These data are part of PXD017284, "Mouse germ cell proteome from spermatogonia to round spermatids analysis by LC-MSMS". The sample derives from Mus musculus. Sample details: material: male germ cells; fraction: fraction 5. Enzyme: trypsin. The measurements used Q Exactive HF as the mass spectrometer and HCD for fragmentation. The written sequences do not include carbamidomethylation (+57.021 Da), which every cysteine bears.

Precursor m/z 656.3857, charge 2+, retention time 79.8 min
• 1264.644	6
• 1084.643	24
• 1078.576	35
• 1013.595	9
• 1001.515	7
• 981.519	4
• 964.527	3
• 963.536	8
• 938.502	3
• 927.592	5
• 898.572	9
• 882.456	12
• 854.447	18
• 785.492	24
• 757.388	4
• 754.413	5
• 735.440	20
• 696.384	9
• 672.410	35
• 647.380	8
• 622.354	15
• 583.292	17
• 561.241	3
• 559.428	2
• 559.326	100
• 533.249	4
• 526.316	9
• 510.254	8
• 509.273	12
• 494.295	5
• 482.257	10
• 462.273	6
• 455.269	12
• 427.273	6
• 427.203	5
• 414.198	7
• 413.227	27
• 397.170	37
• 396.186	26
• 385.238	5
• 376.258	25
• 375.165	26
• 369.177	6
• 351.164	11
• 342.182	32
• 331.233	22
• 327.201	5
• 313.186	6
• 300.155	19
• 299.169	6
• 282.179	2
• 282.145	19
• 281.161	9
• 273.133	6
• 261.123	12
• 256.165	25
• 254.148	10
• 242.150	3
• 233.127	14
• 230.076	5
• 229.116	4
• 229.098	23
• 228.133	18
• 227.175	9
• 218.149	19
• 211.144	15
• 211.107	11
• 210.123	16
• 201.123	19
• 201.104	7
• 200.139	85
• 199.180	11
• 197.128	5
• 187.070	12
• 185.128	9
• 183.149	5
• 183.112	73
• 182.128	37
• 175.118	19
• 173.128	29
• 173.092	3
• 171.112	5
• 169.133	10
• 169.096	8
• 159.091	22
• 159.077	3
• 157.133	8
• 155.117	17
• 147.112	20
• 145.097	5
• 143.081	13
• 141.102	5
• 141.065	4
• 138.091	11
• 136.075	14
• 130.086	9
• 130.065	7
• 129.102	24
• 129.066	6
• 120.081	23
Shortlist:
  QVADIILPMLAK - 99%
Mods: none; Monoisotopic mass: 1310.7632 Da; Precursor mass error: -4.8 ppm; Explained intensity: 54%; Precursor neutral mass: 1310.757 Da; Residues the ladder does not order: Q1-V2
Fragment annotation:
129.102: y1-18
130.086: y1-17
147.112: y1
157.133: internal LA-28
159.077: internal AD-28
171.112: internal VA
183.149: internal LP-28
185.128: internal LA
187.070: internal AD
199.180: internal II-28
200.139: a2
201.104: internal PM-28
201.123: y2-17
210.123: b2-18
211.107: b2-17
211.144: internal LP
218.149: y2
227.175: internal II
228.133: b2
229.098: internal PM
229.116: internal DI
281.161: b3-18
282.145: b3-17
299.169: b3
300.155: internal ADI
331.233: y3
342.182: internal LPM
396.186: b4-18
397.170: b4-17
414.198: b4
455.269: internal ILPM
462.273: y4
509.273: b5-18
510.254: b5-17
559.326: y5
622.354: b6-18
647.380: prec-18^2
672.410: y6
735.440: b7-18
785.492: y7
898.572: y8
963.536: b9-18
1013.595: y9
1084.643: y10